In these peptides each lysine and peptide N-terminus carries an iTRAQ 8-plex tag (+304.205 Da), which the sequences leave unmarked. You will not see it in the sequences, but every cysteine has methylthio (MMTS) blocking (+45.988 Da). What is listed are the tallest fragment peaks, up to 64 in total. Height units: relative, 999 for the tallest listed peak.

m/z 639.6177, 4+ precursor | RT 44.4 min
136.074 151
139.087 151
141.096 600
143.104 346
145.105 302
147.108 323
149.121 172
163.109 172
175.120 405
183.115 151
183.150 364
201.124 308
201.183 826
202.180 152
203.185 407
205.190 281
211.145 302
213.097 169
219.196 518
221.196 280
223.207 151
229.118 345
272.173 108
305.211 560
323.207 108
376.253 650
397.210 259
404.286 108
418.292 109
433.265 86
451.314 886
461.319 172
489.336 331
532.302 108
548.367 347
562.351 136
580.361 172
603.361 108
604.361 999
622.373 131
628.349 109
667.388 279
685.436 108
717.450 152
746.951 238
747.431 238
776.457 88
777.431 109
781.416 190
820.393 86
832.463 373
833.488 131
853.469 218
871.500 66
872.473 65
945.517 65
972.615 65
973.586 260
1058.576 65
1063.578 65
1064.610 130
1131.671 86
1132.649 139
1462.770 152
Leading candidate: ALDIDLDKPLADSEK
Estimated confidence: 0.99
PTMs: only the fixed ones
Theoretical neutral mass: 2554.4622 Da
Bonds covered: 10 of 14
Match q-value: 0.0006
Taxon: Homo sapiens
Neutral mass: 2554.442 Da
Order not shown by the fragments: L6-K8, P9-L10, A11-D12
Interpreted peaks:
ion	m/z
tag ion	305.211
b_1	376.253
int(PLAD)	397.210
y_1	451.314
b_2	489.336
y_7(2+)	532.302
y_2-H2O	562.351
y_2	580.361
b_3	604.361
y_3	667.388
b_4	717.450
b_8(2+)	746.951
b_5	832.463
y_5	853.469
y_7	1063.578

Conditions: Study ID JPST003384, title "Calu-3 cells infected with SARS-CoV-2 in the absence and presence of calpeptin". Taxonomy: Homo sapiens. Conditions of this sample: strain: Calu-3; material: cells. The proteins had been digested by trypsin. Data were collected on TripleTOF 5600.